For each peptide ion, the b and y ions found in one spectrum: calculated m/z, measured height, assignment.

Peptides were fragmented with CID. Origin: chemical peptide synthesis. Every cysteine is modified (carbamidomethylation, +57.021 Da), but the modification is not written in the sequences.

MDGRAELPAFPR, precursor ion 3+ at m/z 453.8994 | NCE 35
175.119 | 1 = y1+
210.124 | 1 = y3++
247.075 | 3 = b2+
266.121 | 1 = b5++
272.172 | 3 = y2+
294.169 | 100 = y5++
304.096 | 1 = b3+
330.642 | 2 = b6++
350.711 | 6 = y6++
387.184 | 25 = b7++
415.232 | 1 = y7++
419.240 | 16 = y3+
435.711 | 10 = b8++
460.197 | 1 = b4+
471.229 | 6 = b9++
490.277 | 13 = y4+
528.801 | 1 = y9++
531.234 | 2 = b5+
544.763 | 2 = b10++
557.312 | 11 = y10++
587.330 | 45 = y5+
593.290 | 1 = b11++
614.825 | 43 = y11++
660.277 | 5 = b6+
700.414 | 1 = y6+
773.361 | 39 = b7+
829.457 | 1 = y7+
870.414 | 1 = b8+
941.451 | 1 = b9+
1088.519 | 1 = b10+

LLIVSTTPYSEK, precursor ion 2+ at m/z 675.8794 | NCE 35
227.175 | 24 = b2+
276.155 | 1 = y2+
340.259 | 30 = b3+
362.679 | 1 = y6++
363.187 | 4 = y3+
413.203 | 2 = y7++
439.328 | 25 = b4+
456.719 | 1 = y8++
506.253 | 1 = y9++
526.251 | 10 = y4+
526.360 | 10 = b5+
623.304 | 38 = y5+
627.408 | 8 = b6+
724.351 | 34 = y6+
728.455 | 7 = b7+
825.399 | 32 = y7+
825.508 | 32 = b8+
912.431 | 100 = y8+
988.571 | 2 = b9+
1011.499 | 63 = y9+
1075.603 | 1 = b10+
1124.583 | 36 = y10+
1204.646 | 1 = b11+
1237.667 | 1 = y11+

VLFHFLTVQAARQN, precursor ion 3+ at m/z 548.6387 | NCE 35
209.114 | 1 = y3++
213.160 | 2 = b2+
249.147 | 1 = b4++
261.119 | 6 = y2+
280.151 | 11 = y5++
344.180 | 42 = y6++
360.228 | 1 = b3+
379.223 | 2 = b6++
393.714 | 18 = y7++
417.220 | 25 = y3+
429.747 | 7 = b7++
444.238 | 10 = y8++
479.281 | 52 = b8++
488.258 | 90 = y4+
497.287 | 3 = b4+
500.780 | 1 = y9++
543.311 | 1 = b9++
559.295 | 96 = y5+
574.315 | 1 = y10++
578.829 | 100 = b10++
614.348 | 21 = b11++
644.355 | 2 = b5+
687.353 | 67 = y6+
692.398 | 51 = b12++
716.378 | 16 = y12++
756.428 | 66 = b13++
757.440 | 48 = b6+
772.920 | 1 = y13++
786.422 | 2 = y7+
858.487 | 34 = b7+
887.469 | 1 = y8+
957.556 | 28 = b8+
1000.553 | 1 = y9+
1085.614 | 5 = b9+
1156.651 | 1 = b10+
1227.688 | 1 = b11+

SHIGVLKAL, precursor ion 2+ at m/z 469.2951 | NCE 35
132.102 | 1 = y1+
198.106 | 1 = b4++
203.139 | 18 = y2+
222.663 | 1 = y4++
225.098 | 100 = b2+
247.640 | 1 = b5++
272.197 | 1 = y5++
300.708 | 1 = y6++
304.182 | 1 = b6++
331.234 | 17 = y3+
338.182 | 85 = b3+
357.250 | 1 = y7++
368.229 | 6 = b7++
395.204 | 58 = b4+
403.748 | 79 = b8++
425.779 | 15 = y8++
444.318 | 17 = y4+
494.272 | 23 = b5+
543.386 | 6 = y5+
600.408 | 91 = y6+
607.356 | 39 = b6+
713.492 | 83 = y7+
735.451 | 32 = b7+
806.488 | 4 = b8+
850.551 | 1 = y8+

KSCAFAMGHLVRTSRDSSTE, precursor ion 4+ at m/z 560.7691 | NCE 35
216.134 | 1 = b2+
224.105 | 1 = b4++
249.108 | 4 = y2+
297.639 | 1 = b5++
333.157 | 1 = b6++
336.140 | 1 = y3+
346.832 | 1 = y9+++
376.165 | 1 = b3+
391.170 | 2 = y7++
417.549 | 1 = y11+++
423.172 | 3 = y4+
427.188 | 1 = b8++
447.202 | 7 = b4+
453.566 | 2 = b12+++
463.236 | 26 = y12+++
482.243 | 15 = y13+++
487.248 | 13 = b13+++
495.718 | 10 = b9++
516.259 | 3 = b14+++
519.744 | 15 = y9++
525.923 | 24 = y14+++
538.199 | 4 = y5+
549.602 | 21 = y15+++
552.260 | 45 = b10++
568.292 | 2 = b15+++
569.278 | 12 = y10++
594.270 | 9 = b5+
598.625 | 5 = y16+++
606.635 | 33 = b16+++
622.304 | 4 = y17+++
625.820 | 43 = y11++
664.656 | 4 = b18+++
665.308 | 30 = b6+
675.647 | 15 = y18+++
679.845 | 1 = b12++
694.300 | 37 = y6+
694.350 | 37 = y12++
698.339 | 24 = b19+++
704.658 | 98 = y19+++
722.861 | 100 = y13++
730.368 | 1 = b13++
781.332 | 1 = y7+
788.381 | 54 = y14++
796.348 | 4 = b7+
823.899 | 48 = y15++
853.370 | 6 = b8+
882.380 | 2 = y8+
897.434 | 34 = y16++
909.449 | 1 = b16++
932.952 | 39 = y17++
952.965 | 1 = b17++
990.428 | 1 = b9+
996.481 | 1 = b18++
1038.481 | 1 = y9+
1047.004 | 1 = b19++
1056.484 | 1 = y19++
1137.549 | 1 = y10+
1250.634 | 1 = y11+